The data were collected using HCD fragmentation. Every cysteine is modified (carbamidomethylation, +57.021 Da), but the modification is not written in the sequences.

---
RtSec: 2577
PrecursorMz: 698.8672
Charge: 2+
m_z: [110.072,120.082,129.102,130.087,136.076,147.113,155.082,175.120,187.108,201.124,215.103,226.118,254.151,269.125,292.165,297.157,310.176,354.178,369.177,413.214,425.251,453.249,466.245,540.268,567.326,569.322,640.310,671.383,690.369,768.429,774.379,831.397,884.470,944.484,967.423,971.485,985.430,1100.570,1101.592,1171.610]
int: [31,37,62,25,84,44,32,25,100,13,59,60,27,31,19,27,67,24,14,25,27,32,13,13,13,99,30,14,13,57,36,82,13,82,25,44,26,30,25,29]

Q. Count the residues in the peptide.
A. It has 14 residues.

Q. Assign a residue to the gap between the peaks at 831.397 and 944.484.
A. The spacing of 113.087 matches leucine or isoleucine (L/I), whose residue mass is 113.084.

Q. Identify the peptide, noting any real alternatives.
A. PGAAGVLGPHTEYK [99%]

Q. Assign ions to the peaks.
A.
mz,ion
110.072,immonium H
129.102,y1-H2O
130.087,y1-NH3
136.076,immonium Y
147.113,y1
155.082,b2
226.118,b3
292.165,y2-H2O
297.157,b4
310.176,y2
354.178,b5
425.251,a6
453.249,b6
540.268,y4
774.379,y6
831.397,y7
944.484,y8
1100.570,y10
1171.610,y11

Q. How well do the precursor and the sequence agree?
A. The deviation from the calculated m/z of 698.8646 is +3.7 ppm.

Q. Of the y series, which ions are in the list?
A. y1, y2, y4, y6, y7, y8, y10 and y11.

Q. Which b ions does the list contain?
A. b2, b3, b4, b5 and b6.